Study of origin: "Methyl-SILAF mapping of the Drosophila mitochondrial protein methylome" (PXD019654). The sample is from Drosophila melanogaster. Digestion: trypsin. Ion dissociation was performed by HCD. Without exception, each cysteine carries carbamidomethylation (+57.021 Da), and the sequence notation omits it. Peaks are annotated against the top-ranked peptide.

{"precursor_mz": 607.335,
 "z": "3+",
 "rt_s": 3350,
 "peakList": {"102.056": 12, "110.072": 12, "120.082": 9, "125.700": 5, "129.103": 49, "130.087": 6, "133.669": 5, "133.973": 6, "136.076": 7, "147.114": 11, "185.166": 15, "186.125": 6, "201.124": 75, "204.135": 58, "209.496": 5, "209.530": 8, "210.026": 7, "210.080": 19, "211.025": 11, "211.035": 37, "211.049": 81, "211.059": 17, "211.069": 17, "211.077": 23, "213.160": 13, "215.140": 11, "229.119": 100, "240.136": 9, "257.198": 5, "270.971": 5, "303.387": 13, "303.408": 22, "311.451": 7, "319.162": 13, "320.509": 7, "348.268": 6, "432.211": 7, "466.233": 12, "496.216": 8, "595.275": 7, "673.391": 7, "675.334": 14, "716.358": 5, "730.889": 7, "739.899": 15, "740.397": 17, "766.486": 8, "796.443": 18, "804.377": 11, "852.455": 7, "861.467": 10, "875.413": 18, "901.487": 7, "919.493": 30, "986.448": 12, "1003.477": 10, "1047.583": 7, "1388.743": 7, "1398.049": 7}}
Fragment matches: y1 (147.114), y2 (204.135), y3 (319.162), y4 (466.233), y5 (595.275), y8 (919.493), y9 (1047.583), y13++ (739.899), y14++ (796.443), b2 (229.119), y1-H2O (129.103), y1-NH3 (130.087), y2-H2O (186.125), y13-H2O++ (730.889), y15-NH3++ (852.455), a2 (201.124), int(SSEK) (432.211), imm E (102.056), imm F (120.082), y13++ iso1 (740.397)
Matches:
- VEISSEKKPVKEFN[Deamidated]GK, probability 0.99
Modifications: deamidation on N14
Intensity explained: 48%
Backbone bonds with an ion: 9 of 15
Observed mass: 1818.983 Da